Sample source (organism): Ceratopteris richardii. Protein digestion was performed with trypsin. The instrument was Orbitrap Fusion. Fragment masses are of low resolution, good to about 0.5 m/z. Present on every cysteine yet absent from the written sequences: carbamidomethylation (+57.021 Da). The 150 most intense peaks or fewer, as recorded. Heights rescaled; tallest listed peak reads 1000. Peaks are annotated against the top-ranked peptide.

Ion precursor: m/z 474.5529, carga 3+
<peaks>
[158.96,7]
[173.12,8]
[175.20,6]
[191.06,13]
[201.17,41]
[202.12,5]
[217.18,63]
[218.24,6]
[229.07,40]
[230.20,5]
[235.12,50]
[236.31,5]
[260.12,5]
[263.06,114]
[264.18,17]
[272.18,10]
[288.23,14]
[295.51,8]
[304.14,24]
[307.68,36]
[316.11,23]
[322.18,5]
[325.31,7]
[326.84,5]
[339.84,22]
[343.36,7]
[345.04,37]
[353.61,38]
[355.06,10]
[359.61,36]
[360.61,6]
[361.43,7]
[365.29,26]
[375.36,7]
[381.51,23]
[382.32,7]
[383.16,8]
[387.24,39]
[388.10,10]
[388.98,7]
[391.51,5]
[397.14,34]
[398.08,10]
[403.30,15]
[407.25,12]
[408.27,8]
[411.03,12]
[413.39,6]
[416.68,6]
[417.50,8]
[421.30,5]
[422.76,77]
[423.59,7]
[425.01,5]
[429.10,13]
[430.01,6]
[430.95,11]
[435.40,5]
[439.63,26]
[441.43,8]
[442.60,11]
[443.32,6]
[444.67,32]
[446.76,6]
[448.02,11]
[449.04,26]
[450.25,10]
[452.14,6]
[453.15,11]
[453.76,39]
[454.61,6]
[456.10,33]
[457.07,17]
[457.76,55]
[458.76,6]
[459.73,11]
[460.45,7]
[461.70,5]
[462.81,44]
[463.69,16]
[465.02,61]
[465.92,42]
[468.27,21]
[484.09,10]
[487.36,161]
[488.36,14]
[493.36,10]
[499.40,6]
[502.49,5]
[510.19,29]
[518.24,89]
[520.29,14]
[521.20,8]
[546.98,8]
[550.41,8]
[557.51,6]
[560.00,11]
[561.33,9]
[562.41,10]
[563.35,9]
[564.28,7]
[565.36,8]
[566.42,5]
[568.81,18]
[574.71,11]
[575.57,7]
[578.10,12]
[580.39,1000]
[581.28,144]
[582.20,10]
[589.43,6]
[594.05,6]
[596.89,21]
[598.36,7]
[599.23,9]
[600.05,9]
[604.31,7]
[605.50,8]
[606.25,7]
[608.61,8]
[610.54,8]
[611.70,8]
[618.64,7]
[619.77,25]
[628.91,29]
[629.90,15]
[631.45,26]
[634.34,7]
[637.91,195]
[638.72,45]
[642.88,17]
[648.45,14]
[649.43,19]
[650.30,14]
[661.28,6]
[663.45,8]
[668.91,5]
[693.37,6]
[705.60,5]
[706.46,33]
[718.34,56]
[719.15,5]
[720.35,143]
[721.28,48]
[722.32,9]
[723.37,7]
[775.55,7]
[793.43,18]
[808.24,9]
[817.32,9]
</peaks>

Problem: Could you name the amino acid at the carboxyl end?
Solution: Arginine, i.e. R.

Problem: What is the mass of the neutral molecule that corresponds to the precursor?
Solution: First m/z − 1.00728, then × 3: 1420.637 Da.

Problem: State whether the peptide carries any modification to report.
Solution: No reportable modification.

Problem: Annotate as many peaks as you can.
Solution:
* 235.12 = a2
* 263.06 = b2
* 307.68 = y5^2
* 365.29 = y6^2
* 422.76 = y7^2
* 449.04 = b3
* 487.36 = y8^2
* 580.39 = y9^2
* 637.91 = y10^2

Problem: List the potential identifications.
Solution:
#1 FDWEDDVSRPR (prob. 99%)

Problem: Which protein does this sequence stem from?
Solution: isoamylase (KP509_09G069700, A0A8T2U800), residues 226 to 236.

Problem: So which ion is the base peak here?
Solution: For m/z 580.39, the assignment is y9^2: the last 9 residues (WEDDVSRPR), charge 2+.

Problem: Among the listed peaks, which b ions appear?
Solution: b2 and b3.